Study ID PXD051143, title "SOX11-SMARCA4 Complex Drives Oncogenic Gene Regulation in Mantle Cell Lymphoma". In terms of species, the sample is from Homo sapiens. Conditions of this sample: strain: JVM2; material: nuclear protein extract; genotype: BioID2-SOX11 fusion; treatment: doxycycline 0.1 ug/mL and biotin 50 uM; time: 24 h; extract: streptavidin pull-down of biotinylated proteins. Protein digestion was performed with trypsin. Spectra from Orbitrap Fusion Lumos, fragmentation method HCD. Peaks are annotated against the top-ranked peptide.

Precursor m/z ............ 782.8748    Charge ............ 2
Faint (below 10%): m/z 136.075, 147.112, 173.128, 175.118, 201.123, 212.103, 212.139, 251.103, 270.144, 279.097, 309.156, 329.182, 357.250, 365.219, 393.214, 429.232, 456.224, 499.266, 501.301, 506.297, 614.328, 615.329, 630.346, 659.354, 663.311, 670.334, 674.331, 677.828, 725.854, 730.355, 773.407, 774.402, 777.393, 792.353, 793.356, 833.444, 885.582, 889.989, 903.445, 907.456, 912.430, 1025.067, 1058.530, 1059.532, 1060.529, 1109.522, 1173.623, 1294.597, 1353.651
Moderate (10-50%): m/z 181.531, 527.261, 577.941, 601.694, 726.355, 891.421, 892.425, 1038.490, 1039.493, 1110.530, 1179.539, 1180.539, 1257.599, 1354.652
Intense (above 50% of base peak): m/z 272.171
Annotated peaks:
y1 175.118
y2 272.171
y5 663.311
y6 792.353
y7 891.421
y8 1038.490
y9 1109.522
y11 1353.651
y12²⁺ 725.854
b3 212.103
b4 309.156
b5 456.224
b6 527.261
b7 674.331
a6 499.266
PPFAFV internal 659.354
y7 isotope 892.425
Proposed sequence: GGPPFAFVEFEDPR 99%
Modified residues: none
Monoisotopic mass: 1563.7358 Da
Order not shown by the fragments: F10-D12